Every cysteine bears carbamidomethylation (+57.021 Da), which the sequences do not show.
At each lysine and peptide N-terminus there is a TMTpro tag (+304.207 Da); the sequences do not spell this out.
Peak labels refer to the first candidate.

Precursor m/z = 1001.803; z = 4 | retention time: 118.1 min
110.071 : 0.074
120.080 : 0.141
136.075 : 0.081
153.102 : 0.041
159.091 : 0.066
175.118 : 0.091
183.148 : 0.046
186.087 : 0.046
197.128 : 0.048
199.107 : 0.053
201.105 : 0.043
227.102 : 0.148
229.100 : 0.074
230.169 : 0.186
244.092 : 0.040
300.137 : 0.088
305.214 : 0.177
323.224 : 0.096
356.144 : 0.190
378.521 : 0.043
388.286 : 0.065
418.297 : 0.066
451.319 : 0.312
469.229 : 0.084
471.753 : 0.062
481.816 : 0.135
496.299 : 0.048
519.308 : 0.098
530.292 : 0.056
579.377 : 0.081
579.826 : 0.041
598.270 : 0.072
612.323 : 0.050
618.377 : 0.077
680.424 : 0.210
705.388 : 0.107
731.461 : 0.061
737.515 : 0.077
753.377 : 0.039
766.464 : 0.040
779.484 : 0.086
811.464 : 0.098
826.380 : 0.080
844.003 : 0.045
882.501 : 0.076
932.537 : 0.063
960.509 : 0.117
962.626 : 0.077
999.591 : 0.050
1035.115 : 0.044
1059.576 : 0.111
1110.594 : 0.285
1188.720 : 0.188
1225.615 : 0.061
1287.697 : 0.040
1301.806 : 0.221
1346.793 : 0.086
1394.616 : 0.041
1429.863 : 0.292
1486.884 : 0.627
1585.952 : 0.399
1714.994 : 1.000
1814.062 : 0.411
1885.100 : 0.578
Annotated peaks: 186.087 int QG; 199.107 int PE-28; 201.105 int PM-28; 227.102 int PE; 229.100 int PM; 300.137 int PMA; 305.214 tag ion; 356.144 int PEE; 451.319 y1; 469.229 int PEEL; 481.816 b4^2; 579.377 y2; 598.270 int PEELE; 680.424 y3; 737.515 b1; 811.464 y4; 882.501 y5; 962.626 b4; 999.591 b14^2; 1035.115 b15^2; 1110.594 y7; 1188.720 b6; 1225.615 y8; 1301.806 b7; 1429.863 b8; 1486.884 b9; 1585.952 b10; 1714.994 b11; 1814.062 b12; 1885.100 b13
Peptide matches:
1. KGPAPELQGVEVALAPEELELDPMAMTQK | 0.99
Molecular formula: C159[13C]21H298N36[15N]6O54S2
Theoretical neutral mass: 4003.1832 Da
Share of listed intensity explained: 72%
Measured neutral mass: 4003.183 Da
Residues the ladder does not order: G2-A4, P5-E6, P16-L21, P23-M24

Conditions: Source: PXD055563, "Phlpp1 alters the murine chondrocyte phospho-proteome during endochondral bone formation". Sample: Mus musculus. The sample: material: chondrocytes; extract: total protein (unenriched); fraction: 03. The proteins had been digested by trypsin. MS/MS acquired on Orbitrap Fusion Lumos.